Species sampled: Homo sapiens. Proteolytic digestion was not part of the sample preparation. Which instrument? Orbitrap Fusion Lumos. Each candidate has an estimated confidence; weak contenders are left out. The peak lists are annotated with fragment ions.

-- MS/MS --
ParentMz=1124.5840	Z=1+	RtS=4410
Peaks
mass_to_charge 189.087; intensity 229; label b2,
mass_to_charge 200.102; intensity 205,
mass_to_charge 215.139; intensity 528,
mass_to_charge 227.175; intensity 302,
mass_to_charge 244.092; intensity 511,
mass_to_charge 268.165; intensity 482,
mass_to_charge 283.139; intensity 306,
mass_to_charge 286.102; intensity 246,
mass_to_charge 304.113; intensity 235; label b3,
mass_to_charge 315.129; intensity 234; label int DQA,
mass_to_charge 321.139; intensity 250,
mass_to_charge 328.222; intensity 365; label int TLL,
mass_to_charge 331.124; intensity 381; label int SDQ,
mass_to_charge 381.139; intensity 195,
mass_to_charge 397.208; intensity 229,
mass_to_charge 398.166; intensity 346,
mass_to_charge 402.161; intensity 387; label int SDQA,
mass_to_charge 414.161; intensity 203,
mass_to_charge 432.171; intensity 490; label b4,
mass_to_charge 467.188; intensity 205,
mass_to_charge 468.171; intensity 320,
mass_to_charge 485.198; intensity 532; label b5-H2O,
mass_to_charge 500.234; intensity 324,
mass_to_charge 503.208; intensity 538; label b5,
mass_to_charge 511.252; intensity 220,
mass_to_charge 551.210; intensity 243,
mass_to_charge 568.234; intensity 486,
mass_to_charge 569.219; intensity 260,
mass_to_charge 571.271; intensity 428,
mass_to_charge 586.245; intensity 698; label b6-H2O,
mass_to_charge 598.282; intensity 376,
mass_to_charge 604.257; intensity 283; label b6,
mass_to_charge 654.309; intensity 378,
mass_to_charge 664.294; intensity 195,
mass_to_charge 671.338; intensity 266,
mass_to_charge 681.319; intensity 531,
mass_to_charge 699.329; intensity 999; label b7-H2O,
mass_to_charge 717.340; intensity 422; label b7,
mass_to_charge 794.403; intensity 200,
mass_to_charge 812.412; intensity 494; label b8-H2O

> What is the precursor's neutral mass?
It comes to 1123.577 Da, via (m/z − 1.00728) × 1.

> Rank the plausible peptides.
1. TSDQATLLLY [confident]

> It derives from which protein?
Dymeclin (DYM, Q7RTS9), residues 344 to 353.

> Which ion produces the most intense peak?
Peak at m/z 699.329, assigned b7-H2O: the first 7 residues (TSDQATL), charge 1+ after loss of water.